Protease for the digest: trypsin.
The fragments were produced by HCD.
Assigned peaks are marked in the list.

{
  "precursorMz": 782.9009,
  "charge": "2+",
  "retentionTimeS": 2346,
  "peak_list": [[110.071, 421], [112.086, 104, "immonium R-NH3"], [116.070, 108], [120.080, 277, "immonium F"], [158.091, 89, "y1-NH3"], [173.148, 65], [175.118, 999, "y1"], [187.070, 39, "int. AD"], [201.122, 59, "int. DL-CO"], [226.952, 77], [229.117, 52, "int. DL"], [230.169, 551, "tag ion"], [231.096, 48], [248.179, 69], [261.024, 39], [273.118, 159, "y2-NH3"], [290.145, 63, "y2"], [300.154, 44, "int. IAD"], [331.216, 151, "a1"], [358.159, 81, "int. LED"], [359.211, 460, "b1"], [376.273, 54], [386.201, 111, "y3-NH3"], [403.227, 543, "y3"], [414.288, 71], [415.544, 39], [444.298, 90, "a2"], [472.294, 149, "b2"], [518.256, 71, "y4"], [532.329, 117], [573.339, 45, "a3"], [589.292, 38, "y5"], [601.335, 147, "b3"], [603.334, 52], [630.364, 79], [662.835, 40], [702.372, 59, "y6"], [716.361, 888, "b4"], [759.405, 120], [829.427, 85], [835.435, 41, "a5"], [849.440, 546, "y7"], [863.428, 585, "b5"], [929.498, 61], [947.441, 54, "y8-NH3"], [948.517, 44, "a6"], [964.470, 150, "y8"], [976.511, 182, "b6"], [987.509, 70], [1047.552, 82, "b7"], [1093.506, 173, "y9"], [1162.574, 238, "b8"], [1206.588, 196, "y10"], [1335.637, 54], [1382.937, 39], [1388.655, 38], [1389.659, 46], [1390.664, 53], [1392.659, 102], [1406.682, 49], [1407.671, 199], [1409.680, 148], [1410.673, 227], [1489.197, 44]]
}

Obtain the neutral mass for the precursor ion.
Applying (m/z − 1.00728) × 2 yields 1563.787 Da.

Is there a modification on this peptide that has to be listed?
Yes, the peptide bears a TMT 6/10/11-plex tag on the N-terminus.

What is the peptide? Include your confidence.
[+229.1629]-ELEDFIADLDR [0.99]

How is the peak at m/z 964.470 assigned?
The peak at m/z 964.470 belongs to y8, i.e. the last 8 residues (DFIADLDR), charge 1+.

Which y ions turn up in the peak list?
y1, y2, y3, y4, y5, y6, y7, y8, y9 and y10.

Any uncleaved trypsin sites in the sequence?
None were missed.